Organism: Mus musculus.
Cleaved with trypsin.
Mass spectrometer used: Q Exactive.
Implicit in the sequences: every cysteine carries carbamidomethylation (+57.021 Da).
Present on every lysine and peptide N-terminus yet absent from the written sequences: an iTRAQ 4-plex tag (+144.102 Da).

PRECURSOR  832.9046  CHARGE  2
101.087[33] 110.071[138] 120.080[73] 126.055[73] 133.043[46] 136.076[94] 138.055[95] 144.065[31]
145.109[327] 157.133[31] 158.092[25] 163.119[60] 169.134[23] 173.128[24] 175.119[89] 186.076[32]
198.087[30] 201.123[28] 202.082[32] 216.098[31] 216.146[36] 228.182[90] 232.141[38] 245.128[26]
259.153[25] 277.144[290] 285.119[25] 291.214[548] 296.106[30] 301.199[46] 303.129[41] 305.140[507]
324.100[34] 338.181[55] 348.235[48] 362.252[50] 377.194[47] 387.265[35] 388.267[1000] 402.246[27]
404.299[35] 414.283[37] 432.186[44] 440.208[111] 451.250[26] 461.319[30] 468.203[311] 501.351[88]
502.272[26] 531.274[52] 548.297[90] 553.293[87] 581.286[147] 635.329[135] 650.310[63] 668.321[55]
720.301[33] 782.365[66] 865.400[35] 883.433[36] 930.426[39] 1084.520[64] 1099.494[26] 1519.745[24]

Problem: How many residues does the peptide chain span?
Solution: 11 amino acid residues.

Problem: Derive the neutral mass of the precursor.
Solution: That works out to 1663.795 Da: (m/z − 1.00728) × 2.

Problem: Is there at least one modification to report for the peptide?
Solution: No, none to report.

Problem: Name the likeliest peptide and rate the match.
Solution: CYISNTFSCPK
Est. probability: 99%

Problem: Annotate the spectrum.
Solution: 120.080: imm(F), 133.043: imm(C(cam)), 136.076: imm(Y), 145.109: cleaved tag, 173.128: int. IS-28, 198.087: int. NT-18, 201.123: int. IS, 202.082: int. SN, 216.098: int. NT, 277.144: a1, 285.119: int. SNT-18, 291.214: y1, 303.129: int. SNT, 305.140: b1, 388.267: y2, 440.208: a2, 468.203: b2, 531.274: y3-17, 548.297: y3, 553.293: a3, 581.286: b3, 635.329: y4, 650.310: b4-18, 668.321: b4, 782.365: b5, 865.400: b6-18, 1084.520: y8, 1099.494: b8-18

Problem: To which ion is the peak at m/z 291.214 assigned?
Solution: At m/z 291.214 the ion is y1, which denotes the last residue (K), charge 1+.

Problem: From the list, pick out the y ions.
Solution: y1, y2, y3, y4 and y8.